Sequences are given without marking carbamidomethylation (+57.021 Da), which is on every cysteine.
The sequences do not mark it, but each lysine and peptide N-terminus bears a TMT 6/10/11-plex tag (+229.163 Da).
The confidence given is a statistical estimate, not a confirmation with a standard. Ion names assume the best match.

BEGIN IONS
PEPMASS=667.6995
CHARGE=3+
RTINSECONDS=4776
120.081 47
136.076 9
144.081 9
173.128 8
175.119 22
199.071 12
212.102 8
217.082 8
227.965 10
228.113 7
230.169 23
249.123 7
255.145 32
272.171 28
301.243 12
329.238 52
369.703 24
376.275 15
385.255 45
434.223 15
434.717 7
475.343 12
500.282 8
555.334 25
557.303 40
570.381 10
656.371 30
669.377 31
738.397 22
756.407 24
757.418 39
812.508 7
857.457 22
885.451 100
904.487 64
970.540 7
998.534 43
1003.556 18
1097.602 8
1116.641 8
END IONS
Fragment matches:
m/z 120.08: imm. F
m/z 175.12: y1
m/z 199.07: int SE-18
m/z 217.08: int SE
m/z 230.17: cleaved tag
m/z 249.12: int FT
m/z 255.15: y2-17
m/z 272.17: y2
m/z 301.24: a1
m/z 329.24: b1
m/z 385.26: y3
m/z 500.28: y4
m/z 555.33: b3
m/z 557.30: y5
m/z 656.37: y6
m/z 669.38: b4
m/z 738.40: b5-18
m/z 756.41: b5
m/z 757.42: y7
m/z 857.46: a6
m/z 885.45: b6
m/z 904.49: y8
m/z 970.54: a7
m/z 998.53: b7
m/z 1003.56: y9
m/z 1097.60: b8
m/z 1116.64: y10
Peptide: VPENSELVFTVGDIPR, probability 99%
PTMs: only the fixed ones; Calculated monoisotopic mass: 2000.0781 Da; Precursor mass error: -0.7 ppm; Bond coverage: 14 of 15; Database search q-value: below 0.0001; Protein's organism: Drosophila melanogaster; Precursor neutral mass: 2000.077 Da

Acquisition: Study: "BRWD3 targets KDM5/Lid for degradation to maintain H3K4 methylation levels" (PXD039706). The sample was prepared from Drosophila melanogaster. Conditions of this sample: material: embryos; time: 18-24 h after egg laying; extract: anti-HA immunoprecipitation; mixed conditions: BRWD3-HA IP and Oregon-R control IP, 3 replicates each. The enzyme used for digestion was trypsin. Run on Orbitrap Fusion, fragmented with HCD.